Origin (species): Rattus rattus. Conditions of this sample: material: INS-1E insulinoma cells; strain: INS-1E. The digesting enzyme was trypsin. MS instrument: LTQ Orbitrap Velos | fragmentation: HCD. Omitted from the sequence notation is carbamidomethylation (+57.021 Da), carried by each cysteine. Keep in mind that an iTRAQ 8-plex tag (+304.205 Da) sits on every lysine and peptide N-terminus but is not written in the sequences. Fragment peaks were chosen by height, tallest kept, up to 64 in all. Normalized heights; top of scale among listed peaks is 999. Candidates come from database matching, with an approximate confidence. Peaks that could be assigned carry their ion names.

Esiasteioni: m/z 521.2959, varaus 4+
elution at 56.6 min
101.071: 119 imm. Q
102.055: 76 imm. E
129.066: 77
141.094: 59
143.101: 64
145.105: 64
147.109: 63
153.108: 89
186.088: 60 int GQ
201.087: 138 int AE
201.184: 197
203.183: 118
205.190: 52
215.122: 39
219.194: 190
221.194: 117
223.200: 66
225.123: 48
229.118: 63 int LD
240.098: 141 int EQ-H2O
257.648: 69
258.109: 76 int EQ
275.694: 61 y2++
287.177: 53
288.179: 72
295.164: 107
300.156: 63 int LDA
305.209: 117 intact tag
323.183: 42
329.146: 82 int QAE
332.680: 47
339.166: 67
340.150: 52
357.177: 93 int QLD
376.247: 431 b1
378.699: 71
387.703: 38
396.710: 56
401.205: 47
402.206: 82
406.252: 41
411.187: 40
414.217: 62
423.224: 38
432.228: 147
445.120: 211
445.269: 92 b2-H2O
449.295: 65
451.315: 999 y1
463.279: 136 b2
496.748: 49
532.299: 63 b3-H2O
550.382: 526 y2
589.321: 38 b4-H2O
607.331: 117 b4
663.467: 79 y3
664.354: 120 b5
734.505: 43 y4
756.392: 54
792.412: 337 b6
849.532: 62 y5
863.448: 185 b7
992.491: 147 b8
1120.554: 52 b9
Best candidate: ASSGGQAEQLDALVK
Est. probability: 99%
Other candidates: none close
Error: -1.6 ppm
Matched intensity: 62%
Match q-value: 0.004
Protein match: Glutaredoxin-related protein 5, mitochondrial (Glrx5, D4ADD7)
Location: 94-108
Specificity: one end was not made by the enzyme